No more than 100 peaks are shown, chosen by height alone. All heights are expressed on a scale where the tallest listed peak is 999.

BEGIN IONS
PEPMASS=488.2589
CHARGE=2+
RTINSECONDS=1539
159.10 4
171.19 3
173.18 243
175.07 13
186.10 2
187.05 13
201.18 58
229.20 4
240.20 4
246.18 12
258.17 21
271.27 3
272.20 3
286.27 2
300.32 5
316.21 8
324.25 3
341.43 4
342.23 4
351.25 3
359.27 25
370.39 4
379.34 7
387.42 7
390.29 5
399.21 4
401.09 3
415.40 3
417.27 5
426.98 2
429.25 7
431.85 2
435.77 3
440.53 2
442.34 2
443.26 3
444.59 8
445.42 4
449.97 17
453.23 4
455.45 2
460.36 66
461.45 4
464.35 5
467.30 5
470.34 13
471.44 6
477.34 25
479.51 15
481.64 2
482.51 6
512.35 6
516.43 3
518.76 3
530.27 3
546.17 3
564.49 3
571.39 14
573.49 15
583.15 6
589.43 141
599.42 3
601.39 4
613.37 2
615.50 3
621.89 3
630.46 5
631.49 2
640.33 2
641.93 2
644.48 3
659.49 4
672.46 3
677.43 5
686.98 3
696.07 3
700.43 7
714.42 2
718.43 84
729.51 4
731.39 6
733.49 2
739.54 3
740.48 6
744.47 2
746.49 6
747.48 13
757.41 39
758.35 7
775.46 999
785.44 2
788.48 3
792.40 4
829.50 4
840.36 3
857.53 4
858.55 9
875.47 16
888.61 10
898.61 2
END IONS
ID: SLGEETLAR 99%
Modified residues: none
Monoisotopic mass: 974.5033 Da
Error: -0.0 ppm
Intensity explained: 78%
Bonds covered: 5 of 8
Measured neutral mass: 974.503 Da
Matched peaks: 173.18: a2; 201.18: b2; 258.17: b3; 359.27: y3; 460.36: y4; 461.45: y4 13C; 589.43: y5; 718.43: y6; 757.41: y7-H2O; 758.35: y7-H2O 13C; 775.46: y7

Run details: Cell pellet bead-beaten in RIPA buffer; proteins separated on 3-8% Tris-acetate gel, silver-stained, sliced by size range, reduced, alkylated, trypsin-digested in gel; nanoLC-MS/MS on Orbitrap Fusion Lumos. Sample conditions: run type: fraction series; organism: Candidatus Nanohaloarchaeum antarcticus with Halorubrum lacusprofundi (enrichment co-culture); material: cells (whole cell protein extract); extract: SDS-PAGE gel slice, in-gel trypsin digest; fraction: gel slice 175-315 kDa. Protease: trypsin. Run on Orbitrap Fusion Lumos. Fragment tolerance: 0.5 m/z.